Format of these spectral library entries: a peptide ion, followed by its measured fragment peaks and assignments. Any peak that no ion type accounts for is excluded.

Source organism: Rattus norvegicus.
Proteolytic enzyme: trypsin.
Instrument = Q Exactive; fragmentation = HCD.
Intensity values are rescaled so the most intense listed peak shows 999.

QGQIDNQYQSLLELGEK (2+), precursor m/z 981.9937
147.11 496 y(1)
186.09 305 b(2)
297.12 999 b(3)-NH3
314.15 869 b(3)
333.18 711 y(3)
410.20 203 b(4)-NH3
446.26 731 y(4)
575.30 596 y(5)
688.38 356 y(6)
767.33 387 b(7)-NH3
888.50 531 y(8)
1016.55 344 y(9)
1179.61 657 y(10)
1421.72 309 y(12)
1536.73 573 y(13)
1649.82 361 y(14)
Posterior probability: 99%

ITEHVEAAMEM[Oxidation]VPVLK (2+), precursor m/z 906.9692
147.11 255 y(1)
197.13 379 b(2)-H2O
209.14 112 internal HV-CO
237.13 165 internal HV
260.20 428 y(2)
267.11 137 internal EH
310.21 160 internal PVL
456.32 999 y(4)
481.24 388 b(4)
580.31 431 b(5)
709.35 246 b(6)
780.39 300 b(7)
851.43 215 b(8)
962.51 183 y(8)
1104.57 230 y(10)
1111.51 264 b(10)
1233.62 500 y(11)
1258.55 263 b(11)
1332.70 258 y(12)
1357.62 341 b(12)
Posterior probability: 90%
Close rivals: ITEHVEAAM[Oxidation]EMVPVLK (prob. 10%)

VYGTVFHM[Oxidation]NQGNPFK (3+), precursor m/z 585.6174
147.11 404 y(1)
159.08 87 internal GT
235.14 999 a(2)
245.13 114 b(2)-H2O
263.14 174 b(2)
294.18 90 y(2)
391.23 370 y(3)
562.30 102 y(5)
804.40 180 b(7)
887.43 156 y(8)-CH4SO
951.44 162 b(8)
1024.49 125 y(9)-CH4SO
1088.50 155 y(9)
1171.56 126 y(10)-CH4SO
1235.54 74 y(10)
Posterior probability: 99%

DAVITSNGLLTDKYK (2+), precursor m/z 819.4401
147.11 157 y(1)
159.08 144 a(2)
187.07 559 b(2)
258.15 148 a(3)
286.14 999 b(3)
310.17 103 y(2)
399.23 153 b(4)
438.27 107 y(3)
553.29 80 y(4)
654.34 166 y(5)
676.87 83 y(12)²⁺
767.43 97 y(6)
937.54 167 y(8)
1051.59 160 y(9)
1138.61 397 y(10)
1222.62 84 y(11)-NH3
1239.65 730 y(11)
1352.74 312 y(12)
Posterior probability: 99%